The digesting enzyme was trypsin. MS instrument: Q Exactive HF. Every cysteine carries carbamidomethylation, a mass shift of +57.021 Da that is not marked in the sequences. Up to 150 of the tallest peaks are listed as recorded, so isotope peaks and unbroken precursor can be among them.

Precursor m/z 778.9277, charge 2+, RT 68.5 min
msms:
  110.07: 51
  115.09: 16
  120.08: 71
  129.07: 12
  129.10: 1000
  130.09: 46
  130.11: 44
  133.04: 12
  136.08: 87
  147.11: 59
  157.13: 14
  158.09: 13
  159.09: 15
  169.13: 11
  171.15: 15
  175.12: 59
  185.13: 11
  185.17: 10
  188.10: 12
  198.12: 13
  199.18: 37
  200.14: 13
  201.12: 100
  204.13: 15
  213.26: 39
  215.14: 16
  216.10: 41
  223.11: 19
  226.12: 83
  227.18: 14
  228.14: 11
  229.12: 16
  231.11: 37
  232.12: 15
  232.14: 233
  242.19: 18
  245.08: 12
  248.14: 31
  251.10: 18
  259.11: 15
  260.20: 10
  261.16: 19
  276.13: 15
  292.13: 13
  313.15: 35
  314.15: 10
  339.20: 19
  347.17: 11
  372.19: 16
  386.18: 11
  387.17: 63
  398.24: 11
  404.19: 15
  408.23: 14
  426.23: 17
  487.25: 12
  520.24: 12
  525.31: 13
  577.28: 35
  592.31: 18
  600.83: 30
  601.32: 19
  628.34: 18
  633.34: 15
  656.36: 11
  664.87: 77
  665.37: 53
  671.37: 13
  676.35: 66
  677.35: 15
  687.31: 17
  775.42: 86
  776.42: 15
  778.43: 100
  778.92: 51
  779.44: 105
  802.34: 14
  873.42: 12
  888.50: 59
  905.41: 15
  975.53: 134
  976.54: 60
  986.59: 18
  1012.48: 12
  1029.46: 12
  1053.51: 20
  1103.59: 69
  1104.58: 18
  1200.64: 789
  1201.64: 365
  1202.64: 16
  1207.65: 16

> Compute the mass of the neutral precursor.
With 1.00728 as the proton mass, (m/z − 1.00728) × 2 = 1555.841 Da.

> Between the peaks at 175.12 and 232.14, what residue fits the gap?
Gap of 57.02 observed, consistent with residue mass 57.02 for glycine (G).

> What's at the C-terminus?
R = arginine.

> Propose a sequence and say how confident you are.
DLKPQSIVVMVDGR [99%]

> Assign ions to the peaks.
1200.64: y11; 1201.64: y11 13C; 232.14: y2; 975.53: y9; 201.12: a2; 775.42: y7; 226.12: internal PQ; 664.87: y12^2; 1103.59: y10; 676.35: y6; 976.54: y9 13C; 888.50: y8; 175.12: y1; 665.37: y12^2 13C; 216.10: internal QS; 313.15: internal PQS; 577.28: y5; 600.83: y11^2; 339.20: b3-H2O; 242.19: internal LK; 592.31: y11-NH3^2; 1202.64: y11 13C2; 229.12: b2; 776.42: y7 13C; 525.31: internal PQSIV; 158.09: y1-NH3; 198.12: internal PQ-CO; 188.10: internal QS-CO; 656.36: y12-NH3^2; 347.17: y3; 314.15: internal PQS 13C

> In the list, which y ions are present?
y1, y2, y3, y5, y6, y7, y8, y9, y10, y11 and y12.

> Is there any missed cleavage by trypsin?
No missed sites.